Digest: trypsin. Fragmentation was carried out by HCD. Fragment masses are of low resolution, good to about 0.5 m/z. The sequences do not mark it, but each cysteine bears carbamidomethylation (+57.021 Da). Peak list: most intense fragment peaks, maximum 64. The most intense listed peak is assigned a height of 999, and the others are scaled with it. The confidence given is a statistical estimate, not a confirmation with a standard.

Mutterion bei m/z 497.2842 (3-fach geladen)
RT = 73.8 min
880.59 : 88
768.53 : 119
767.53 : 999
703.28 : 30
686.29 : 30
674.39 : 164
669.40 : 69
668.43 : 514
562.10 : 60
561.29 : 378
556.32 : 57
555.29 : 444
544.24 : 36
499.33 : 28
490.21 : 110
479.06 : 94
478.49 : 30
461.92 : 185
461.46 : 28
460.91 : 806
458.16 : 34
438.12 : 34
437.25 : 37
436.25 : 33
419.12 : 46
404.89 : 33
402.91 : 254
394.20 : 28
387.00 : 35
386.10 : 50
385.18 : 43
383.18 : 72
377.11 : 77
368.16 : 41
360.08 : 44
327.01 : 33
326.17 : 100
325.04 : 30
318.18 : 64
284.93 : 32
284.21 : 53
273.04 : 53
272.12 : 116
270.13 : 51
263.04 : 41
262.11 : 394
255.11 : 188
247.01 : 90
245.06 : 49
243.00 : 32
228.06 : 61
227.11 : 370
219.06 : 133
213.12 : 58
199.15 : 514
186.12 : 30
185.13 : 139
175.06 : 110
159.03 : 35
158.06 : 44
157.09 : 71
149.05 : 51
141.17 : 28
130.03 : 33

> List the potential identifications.
VFALSANLIAIDSR
Estimated confidence: firm, 99%
Could also be: -

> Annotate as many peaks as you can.
157.09 is y1-H2O, 175.06 is y1, 219.06 is a2, 245.06 is y2-NH3, 247.01 is b2, 262.11 is y2, 318.18 is b3, 360.08 is y3-NH3, 377.11 is y3, 394.20 is y7(2+), 490.21 is y4, 544.24 is y5-NH3, 561.29 is y5, 562.10 is y5+i, 674.39 is y6, 703.28 is b7

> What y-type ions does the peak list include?
y1, y2, y3, y4, y5, y6 and y7.